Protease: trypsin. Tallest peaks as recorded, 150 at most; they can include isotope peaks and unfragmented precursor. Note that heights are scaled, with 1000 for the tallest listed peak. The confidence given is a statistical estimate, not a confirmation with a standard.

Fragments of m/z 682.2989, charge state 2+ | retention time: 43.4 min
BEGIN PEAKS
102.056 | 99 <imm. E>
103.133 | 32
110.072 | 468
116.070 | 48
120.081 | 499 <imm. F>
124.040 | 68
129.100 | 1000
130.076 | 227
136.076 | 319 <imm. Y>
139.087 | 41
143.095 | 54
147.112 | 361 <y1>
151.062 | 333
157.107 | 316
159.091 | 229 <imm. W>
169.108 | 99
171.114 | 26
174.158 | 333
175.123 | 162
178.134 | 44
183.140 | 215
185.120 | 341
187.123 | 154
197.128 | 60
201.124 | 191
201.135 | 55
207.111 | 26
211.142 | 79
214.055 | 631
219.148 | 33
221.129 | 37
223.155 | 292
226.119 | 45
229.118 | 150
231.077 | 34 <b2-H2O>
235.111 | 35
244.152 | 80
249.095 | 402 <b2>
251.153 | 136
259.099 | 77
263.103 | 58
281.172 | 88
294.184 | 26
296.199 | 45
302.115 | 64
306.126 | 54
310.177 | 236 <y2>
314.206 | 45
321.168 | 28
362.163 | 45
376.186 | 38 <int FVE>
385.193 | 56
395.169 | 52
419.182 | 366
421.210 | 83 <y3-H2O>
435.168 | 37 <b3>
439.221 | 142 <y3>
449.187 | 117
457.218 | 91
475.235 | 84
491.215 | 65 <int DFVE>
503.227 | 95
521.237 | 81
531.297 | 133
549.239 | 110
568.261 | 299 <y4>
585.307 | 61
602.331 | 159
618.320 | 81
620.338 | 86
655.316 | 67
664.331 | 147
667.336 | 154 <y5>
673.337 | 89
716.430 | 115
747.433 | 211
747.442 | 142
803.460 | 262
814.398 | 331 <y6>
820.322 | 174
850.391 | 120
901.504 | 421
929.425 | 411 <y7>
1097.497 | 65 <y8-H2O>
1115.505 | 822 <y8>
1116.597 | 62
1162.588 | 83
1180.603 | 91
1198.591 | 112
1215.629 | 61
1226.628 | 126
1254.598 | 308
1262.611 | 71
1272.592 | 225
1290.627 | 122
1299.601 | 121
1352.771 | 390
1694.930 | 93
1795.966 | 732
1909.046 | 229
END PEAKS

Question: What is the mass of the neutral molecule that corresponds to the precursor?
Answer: By the relation M = (m/z − 1.00728) × 2, M is 1362.583 Da.

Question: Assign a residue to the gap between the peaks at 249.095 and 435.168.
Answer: The match is tryptophan (W): gap 186.073, residue mass 186.079.

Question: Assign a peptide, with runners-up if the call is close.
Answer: TM[Oxidation]WDFVEEYK (prob. 0.99)

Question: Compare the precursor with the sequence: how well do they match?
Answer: m/z calculated: 682.2974. Resulting error: +2.2 ppm.

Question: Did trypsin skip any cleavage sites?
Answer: No, none.

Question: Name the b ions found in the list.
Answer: b2 and b3.

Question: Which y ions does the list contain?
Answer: y1, y2, y3, y4, y5, y6, y7 and y8.